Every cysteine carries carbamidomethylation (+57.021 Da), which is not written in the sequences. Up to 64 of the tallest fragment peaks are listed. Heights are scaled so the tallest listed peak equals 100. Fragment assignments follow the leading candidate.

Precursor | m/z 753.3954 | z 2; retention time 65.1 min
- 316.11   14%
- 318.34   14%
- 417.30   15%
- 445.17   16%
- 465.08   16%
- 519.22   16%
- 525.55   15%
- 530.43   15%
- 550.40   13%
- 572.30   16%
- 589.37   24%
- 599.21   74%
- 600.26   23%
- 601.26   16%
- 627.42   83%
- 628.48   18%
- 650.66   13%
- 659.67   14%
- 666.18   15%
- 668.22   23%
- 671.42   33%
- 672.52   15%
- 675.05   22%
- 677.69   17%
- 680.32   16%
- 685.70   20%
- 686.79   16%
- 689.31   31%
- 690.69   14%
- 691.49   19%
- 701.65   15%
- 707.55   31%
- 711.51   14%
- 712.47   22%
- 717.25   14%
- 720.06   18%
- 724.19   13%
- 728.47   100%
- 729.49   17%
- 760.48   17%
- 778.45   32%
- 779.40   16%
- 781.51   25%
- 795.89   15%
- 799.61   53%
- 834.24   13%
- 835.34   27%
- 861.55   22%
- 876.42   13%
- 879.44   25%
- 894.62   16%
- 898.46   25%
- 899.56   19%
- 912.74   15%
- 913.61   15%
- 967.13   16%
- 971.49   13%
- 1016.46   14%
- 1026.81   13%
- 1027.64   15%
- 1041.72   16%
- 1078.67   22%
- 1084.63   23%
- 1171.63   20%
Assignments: 417.30 is y3 +LER | 530.43 is y4 +L | 627.42 is y5 +P | 728.47 is y6 +T | 799.61 is y7 +A | 912.74 is y8 +L | 1041.72 is y9 +E | 707.55 is b6 | 778.45 is b7 +A | 879.44 is b8 +T | 781.51 is y7-H2O | 894.62 is y8-H2O | 689.31 is b6-H2O | 760.48 is b7-H2O | 628.48 is y5 isotope | 729.49 is y6 isotope | 779.40 is b7 isotope
Ranking: {"STFEELATPLLER": "99%"}
Monoisotopic mass: 1504.7773 Da
Mass error: -0.7 ppm
Share of listed intensity explained: 38%
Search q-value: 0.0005
Protein: Heat shock protein (TCDM_05266, V5DFF3)
Position in protein: 310-322
Species: Trypanosoma cruzi
Neutral mass: 1504.776 Da
Order not fixed by the main ion series: S1-E4, L11-R13

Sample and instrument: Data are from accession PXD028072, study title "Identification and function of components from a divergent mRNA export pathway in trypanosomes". The biological material was derived from Trypanosoma cruzi Dm28c. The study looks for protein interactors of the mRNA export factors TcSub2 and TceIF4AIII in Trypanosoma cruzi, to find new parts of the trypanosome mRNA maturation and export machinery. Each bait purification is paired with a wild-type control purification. Conditions of this sample: strain: Dm28c; treatment: pull-down bait TceIF4AIII. Cleaved with trypsin. Instrument of acquisition: LTQ Orbitrap XL ETD. MS2 resolution: low (0.5 m/z tolerance).